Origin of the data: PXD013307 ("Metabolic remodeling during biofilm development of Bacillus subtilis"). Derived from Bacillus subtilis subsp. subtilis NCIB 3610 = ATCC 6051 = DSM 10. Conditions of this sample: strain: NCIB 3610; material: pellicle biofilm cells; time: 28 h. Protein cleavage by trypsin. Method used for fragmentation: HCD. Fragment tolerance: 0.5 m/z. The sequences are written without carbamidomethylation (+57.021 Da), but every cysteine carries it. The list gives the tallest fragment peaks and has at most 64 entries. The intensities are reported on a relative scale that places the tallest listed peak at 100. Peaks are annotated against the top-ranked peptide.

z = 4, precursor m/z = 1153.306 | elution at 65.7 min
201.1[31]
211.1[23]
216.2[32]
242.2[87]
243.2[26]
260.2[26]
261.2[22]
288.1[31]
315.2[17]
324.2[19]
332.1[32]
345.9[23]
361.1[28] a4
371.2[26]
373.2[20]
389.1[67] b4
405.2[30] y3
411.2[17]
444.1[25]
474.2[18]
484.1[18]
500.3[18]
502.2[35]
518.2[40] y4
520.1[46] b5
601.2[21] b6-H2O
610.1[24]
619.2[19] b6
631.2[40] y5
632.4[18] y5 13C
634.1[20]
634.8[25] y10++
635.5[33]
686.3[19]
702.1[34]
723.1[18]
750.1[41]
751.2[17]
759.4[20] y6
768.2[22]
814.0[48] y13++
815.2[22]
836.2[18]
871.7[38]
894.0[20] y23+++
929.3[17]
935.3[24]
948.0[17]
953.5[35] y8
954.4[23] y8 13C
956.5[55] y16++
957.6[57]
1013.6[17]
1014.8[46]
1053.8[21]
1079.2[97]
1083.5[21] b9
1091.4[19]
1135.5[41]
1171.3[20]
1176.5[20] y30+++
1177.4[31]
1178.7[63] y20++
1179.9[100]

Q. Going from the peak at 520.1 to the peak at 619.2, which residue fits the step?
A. Peak-to-peak difference 99.1; matches valine (V), residue mass 99.1.

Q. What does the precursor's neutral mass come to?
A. It comes to 4609.195 Da, via (m/z − 1.00728) × 4.

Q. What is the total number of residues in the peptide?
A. 39 residues.

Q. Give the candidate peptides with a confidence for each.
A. TSAEMVDWYEELVSKYPIISIEDGLDENDWEGHKLLTER
Match confidence: firm, 98%

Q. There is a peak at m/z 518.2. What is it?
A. The signal at m/z 518.2 corresponds to y4, namely the last 4 residues (LTER), charge 1+.

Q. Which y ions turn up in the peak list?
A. y3, y4, y5, y6, y8, y10, y13, y16, y20, y23 and y30.

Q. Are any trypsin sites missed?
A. 2; cleavage was missed after K15 and K34.

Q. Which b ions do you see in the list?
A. b4, b5, b6 and b9.